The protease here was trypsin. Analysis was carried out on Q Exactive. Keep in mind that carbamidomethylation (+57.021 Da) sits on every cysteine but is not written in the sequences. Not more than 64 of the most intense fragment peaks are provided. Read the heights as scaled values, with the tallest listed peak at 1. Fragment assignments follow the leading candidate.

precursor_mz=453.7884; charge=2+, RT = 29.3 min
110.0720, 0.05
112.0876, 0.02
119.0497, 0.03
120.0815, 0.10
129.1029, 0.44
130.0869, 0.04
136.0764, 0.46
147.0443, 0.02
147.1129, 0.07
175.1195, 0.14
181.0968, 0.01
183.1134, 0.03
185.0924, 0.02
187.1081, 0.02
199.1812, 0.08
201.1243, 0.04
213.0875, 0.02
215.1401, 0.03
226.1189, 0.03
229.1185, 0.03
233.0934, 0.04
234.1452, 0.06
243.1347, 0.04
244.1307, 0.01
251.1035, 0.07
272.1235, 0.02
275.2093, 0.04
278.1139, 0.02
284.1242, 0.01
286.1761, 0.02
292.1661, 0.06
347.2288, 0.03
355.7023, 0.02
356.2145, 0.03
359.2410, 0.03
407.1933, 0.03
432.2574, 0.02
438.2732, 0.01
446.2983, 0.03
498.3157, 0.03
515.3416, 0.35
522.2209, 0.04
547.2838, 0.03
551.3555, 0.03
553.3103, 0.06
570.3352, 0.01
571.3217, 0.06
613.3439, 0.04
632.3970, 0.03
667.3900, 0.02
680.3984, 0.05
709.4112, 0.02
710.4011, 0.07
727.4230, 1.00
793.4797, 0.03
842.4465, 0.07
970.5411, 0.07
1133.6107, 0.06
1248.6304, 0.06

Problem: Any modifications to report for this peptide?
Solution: No, there is none to report.

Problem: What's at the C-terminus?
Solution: The residue is lysine (K).

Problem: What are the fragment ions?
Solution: imm Y at 136.08, y1-H2O at 129.10, a2 at 199.18, y1 at 147.11, y5 at 680.40, y2 at 275.21, y1-NH3 at 130.09, y4 at 551.36, y6 at 793.48, b3 at 356.21, y3 at 438.27

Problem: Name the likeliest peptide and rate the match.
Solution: IIELYKK
Chance of being right: 0.99
Probably mixed in: IDYKDPDALRR [z=3] - y1 at 175.12, b2 at 229.12, y4 at 515.34, y6 at 727.42, y7 at 842.45, y8 at 970.54, y9 at 1133.61, y10 at 1248.63